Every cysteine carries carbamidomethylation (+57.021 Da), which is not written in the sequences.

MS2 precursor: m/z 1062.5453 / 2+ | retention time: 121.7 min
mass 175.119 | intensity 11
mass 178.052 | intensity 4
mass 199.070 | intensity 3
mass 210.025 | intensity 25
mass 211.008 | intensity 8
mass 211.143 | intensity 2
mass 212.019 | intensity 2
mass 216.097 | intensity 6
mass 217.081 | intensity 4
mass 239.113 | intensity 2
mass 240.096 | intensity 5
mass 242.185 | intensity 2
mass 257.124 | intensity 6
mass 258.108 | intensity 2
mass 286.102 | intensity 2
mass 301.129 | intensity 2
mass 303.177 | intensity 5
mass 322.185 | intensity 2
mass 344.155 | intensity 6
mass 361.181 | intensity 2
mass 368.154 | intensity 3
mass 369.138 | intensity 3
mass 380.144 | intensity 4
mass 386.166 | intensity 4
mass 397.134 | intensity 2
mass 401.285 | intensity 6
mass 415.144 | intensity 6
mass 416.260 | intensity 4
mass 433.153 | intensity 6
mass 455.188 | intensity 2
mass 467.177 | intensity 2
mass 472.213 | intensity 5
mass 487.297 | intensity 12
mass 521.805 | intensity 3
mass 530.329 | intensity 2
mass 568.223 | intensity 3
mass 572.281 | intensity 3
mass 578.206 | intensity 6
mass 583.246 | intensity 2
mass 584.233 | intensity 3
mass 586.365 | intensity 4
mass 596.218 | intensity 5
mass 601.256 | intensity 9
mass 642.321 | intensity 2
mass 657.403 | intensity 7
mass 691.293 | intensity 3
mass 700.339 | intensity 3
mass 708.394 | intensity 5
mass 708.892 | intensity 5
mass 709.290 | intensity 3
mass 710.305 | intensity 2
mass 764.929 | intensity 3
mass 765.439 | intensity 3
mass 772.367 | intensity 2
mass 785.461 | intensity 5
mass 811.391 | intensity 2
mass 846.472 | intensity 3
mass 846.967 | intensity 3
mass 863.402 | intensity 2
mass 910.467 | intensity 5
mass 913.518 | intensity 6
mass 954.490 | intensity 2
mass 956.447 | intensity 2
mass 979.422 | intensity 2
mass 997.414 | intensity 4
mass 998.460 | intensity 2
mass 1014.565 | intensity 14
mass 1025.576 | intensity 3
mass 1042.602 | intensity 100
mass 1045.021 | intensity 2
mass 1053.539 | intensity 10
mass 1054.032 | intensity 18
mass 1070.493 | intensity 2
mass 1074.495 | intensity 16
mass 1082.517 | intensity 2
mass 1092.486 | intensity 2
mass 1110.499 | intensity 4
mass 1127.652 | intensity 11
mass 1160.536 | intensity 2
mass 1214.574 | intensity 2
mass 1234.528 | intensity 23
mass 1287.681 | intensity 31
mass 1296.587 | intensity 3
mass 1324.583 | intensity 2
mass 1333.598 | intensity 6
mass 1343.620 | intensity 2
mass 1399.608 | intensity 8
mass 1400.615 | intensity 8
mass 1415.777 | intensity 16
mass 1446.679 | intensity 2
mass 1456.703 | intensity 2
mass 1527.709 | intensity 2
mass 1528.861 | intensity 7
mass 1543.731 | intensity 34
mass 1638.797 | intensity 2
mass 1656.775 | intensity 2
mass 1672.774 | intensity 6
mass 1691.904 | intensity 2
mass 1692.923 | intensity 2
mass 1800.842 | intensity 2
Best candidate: ESSEYLKCLTQQAVALQR
Match confidence: secure, 99%
Modified residues: only the fixed ones | Formula: C90H150N26O31S | Calculated mass: 2123.0681 Da | Precursor mass error: +3.7 ppm | Backbone bonds with an ion: 15 of 17 | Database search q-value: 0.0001 | Precursor neutral mass: 2123.076 Da | Stretches of unproven order: E1-S2, S3-E4
Peak annotations: y1 175.119, b2-H2O 199.070, b2 217.081, b3-H2O 286.102, y2 303.177, internal-SEY 380.144, b4-H2O 415.144, y3 416.260, b4 433.153, internal-SSEY 467.177, y4 487.297, a5 568.223, b5-H2O 578.206, y5 586.365, b5 596.218, y6 657.403, b6-H2O 691.293, y12^2+ 708.394, y12^2+ 13C 708.892, y13^2+ 764.929, y7 785.461, y14^2+ 846.472, y14^2+ 13C 846.967, y8 913.518, b8-H2O 979.422, y9 1014.565, p-H2O^2+ 1053.539, p-NH3^2+ 1054.032, a9 1082.517, b9 1110.499, y10 1127.652, y11 1287.681, y12 1415.777, y13 1528.861, y14 1691.904
Another precursor seems to contribute: VKEIEAIESDSFVQQTFR, charge 2, m/z 1063.54; its peaks: y2 322.185, y10 1214.574, y11 1343.620, y12 1456.703, y14 1656.775

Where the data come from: Organisms in this study: Homo sapiens and Mus musculus. Protein cleavage by trypsin. Analysis was carried out on Q Exactive.